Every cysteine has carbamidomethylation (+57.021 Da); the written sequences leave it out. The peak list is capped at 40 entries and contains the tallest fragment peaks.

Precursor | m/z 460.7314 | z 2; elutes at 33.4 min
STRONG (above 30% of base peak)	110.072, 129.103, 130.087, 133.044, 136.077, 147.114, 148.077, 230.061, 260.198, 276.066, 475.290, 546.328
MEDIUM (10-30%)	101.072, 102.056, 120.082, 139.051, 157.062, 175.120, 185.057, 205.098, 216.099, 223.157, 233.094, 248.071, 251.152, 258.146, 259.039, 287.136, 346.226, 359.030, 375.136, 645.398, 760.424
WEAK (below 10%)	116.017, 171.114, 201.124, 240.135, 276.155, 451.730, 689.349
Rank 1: CDVASQLK
Posterior probability: 0.99
Mods: only the fixed ones | Molecular formula: C37H65N11O14S | Theoretical neutral mass: 919.4433 Da | Share of listed intensity explained: 55% | Bond coverage: 6 of 7 | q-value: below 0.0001 | Source protein: Ahp2p (AHP2, A0A1D8PR39) | Position in protein: 33-40
Peak annotations: imm(Q) 101.072 | y1-H2O 129.103 | y1-NH3 130.087 | a1 133.044 | y1 147.114 | int. VAS-H2O 240.135 | a2 248.071 | int. VAS 258.146 | y2 260.198 | b2 276.066 | int. ASQ 287.136 | b3 375.136 | precursor-H2O 2+ 451.730 | y4 475.290 | y5 546.328 | y6 645.398 | y7 760.424

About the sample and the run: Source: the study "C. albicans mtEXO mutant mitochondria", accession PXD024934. The sample was sourced from Candida albicans. The sample: material: isolated mitochondria; extract: FASP trypsin digest. Enzyme: trypsin. Run on LTQ Orbitrap Elite, fragmented with HCD.